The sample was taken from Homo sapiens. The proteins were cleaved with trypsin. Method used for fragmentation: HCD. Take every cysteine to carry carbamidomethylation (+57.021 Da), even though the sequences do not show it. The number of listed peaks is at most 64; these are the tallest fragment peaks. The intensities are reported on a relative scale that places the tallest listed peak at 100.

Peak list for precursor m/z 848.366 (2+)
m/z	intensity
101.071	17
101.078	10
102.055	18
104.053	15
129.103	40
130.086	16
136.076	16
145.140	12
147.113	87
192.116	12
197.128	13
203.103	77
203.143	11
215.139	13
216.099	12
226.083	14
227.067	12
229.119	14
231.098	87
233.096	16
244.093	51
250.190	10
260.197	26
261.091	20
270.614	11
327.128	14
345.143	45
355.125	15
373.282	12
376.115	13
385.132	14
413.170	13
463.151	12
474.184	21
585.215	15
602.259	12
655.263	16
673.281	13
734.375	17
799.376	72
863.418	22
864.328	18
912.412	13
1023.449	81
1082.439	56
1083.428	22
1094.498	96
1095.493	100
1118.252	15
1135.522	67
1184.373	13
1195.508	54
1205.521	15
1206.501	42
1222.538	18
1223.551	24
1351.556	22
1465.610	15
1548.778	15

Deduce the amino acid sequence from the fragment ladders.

With m/z 848.366 and charge 2+, the precursor has a neutral mass of 1694.717 Da.

y ions in order from the C-terminus, measured from water plus a proton (19.018):
y1 147.113: +128.095 = K
y2 260.197: +113.084 = L/I
y3 373.282: +113.085 = L/I
y ion 734.375: +361.093 = a stretch that the mass alone does not identify
y ion 863.418: +129.043 = E
y ion 1023.449: +160.031 = C(+57.02)
y ion 1094.498: +71.049 = A
y ion 1222.538: +128.040 = Q
Step from the last y ion to MH+: 473.19 = a stretch that the mass alone does not identify

b series (read from the N-terminus; start 1.007, a proton):
b2 231.098: +230.091 = a gap, perhaps E + T, or M + V
b3 345.143: +114.045 = N
b4 474.184: +129.041 = E
b6 673.281: +199.097 = a gap, perhaps A + Q

From these steps alone: (230.091 Da)NEQACE(361.093 Da)LLK. L = Leu or Ile.

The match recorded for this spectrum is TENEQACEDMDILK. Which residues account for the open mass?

- TE: calculated 230.090, observed 230.091
- DMD: calculated 361.094, observed 361.093
Calculated mass 1694.713 Da; observed 1694.717 Da.

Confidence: 99%
Peak assignments:
  101.071 Imm-Q
  102.055 Imm-E
  104.053 Imm-M
  129.103 y1-H2O
  130.086 y1-NH3
  147.113 y1
  203.103 a2
  216.099 internal-EN-CO
  226.083 internal-EN-H2O
  229.119 internal-DI
  231.098 b2
  244.093 internal-EN
  260.197 y2
  327.128 b3-H2O
  345.143 b3
  373.282 y3
  474.184 b4
  585.215 b5-NH3
  655.263 b6-H2O
  673.281 b6
  734.375 y6
  863.418 y7
  1023.449 y8
  1094.498 y9
  1095.493 y9 13C
  1205.521 y10-NH3
  1222.538 y10
  1223.551 y10 13C